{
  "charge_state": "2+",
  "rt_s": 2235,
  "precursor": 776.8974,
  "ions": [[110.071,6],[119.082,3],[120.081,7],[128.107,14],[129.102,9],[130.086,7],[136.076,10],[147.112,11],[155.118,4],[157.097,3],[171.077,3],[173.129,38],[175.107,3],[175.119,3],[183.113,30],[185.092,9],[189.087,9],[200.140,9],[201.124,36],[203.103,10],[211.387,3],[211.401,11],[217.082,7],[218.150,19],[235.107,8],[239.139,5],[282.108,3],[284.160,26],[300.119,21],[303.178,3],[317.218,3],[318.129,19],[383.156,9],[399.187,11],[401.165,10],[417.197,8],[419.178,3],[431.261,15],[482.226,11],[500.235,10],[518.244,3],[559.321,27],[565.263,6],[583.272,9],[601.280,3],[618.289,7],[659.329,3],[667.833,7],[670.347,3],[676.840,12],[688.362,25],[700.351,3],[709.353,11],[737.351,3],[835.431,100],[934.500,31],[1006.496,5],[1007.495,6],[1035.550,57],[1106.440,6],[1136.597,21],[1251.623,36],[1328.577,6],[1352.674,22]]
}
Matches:
  VTTN[Deamidated]TTVFEGANVAK [99%]
Molecular formula: C67H109N17O25
Precursor error: +1.4 ppm
Cleavages seen: 12 of 14
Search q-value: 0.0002
Organism: Synechocystis sp.
Fragment matches:
147.112 → y1
218.150 → y2
317.218 → y3
431.261 → y4
559.321 → y6
688.362 → y7
835.431 → y8
934.500 → y9
1035.550 → y10
1136.597 → y11
1251.623 → y12
1352.674 → y13
676.840 → y13^2
201.124 → b2
417.197 → b4
518.244 → b5
129.102 → y1-H2O
130.086 → y1-NH3
200.140 → y2-H2O
670.347 → y7-H2O
667.833 → y13-H2O^2
183.113 → b2-H2O
284.160 → b3-H2O
399.187 → b4-H2O
500.235 → b5-H2O
601.280 → b6-H2O
700.351 → b7-H2O
173.129 → a2
175.107 → int(TT-CO)
185.092 → int(TT-H2O)
189.087 → int(TN[Deamidated]-CO)
203.103 → int(TT)
217.082 → int(TN[Deamidated])
300.119 → int(TTN[Deamidated]-H2O)
318.129 → int(TTN[Deamidated])
419.178 → int(TTN[Deamidated]T)
120.081 → immonium F

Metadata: The sample derives from Synechocystis sp. PCC 6803 substr. GT-I. The study asks why oscillating transcription under day-night cycles does not translate into oscillating protein levels in cyanobacteria. Synechocystis sp. PCC 6803 was grown in a turbidostat photobioreactor under an artificial sinusoidal day-night light regime and sampled at five diurnal time points in duplicate. The runs are the shotgun proteomics layer of a transcriptome, translatome and proteome comparison. Experimental condition: strain: PCC 6803 substrain GT-I; material: cells; medium: BG-11; setting: turbidostat photobioreactor, artificial day-night light regime, 7% CO2. Enzymatic digestion was performed using trypsin. Which instrument and fragmentation? Q Exactive HF and HCD.